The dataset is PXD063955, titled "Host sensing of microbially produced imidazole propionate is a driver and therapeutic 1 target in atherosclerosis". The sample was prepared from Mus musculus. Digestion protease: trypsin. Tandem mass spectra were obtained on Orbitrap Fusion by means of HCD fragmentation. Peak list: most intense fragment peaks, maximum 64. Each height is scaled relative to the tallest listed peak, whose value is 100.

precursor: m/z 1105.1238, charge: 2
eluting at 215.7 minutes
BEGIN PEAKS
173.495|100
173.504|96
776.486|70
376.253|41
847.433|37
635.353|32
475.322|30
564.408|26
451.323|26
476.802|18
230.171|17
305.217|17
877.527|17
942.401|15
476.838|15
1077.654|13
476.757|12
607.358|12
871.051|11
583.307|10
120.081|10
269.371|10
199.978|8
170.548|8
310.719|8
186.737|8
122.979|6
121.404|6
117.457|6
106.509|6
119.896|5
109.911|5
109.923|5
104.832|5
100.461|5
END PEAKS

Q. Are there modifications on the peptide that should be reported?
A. Yes. To be listed: a TMTpro tag on the N-terminus, carbamidomethylation on C3 and a TMTpro tag on K15.

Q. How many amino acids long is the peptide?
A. Peptide length = 15 residues.

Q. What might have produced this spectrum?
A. [TMTpro]-AVC[Carbamidomethyl]PDITATVTPDLK[TMTpro] - 0.99

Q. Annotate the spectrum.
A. 305.217 (tag ion), 376.253 (b1), 451.323 (y1), 475.322 (b2), 564.408 (y2), 607.358 (a3), 635.353 (b3), 776.486 (y4), 847.433 (b5), 877.527 (y5), 1077.654 (y7)

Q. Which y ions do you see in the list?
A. y1, y2, y4, y5 and y7.

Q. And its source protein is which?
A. Phosphoribosylformylglycinamidine synthase (Pfas, Q5SUR0), residues 828 to 842.

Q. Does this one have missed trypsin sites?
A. None were missed.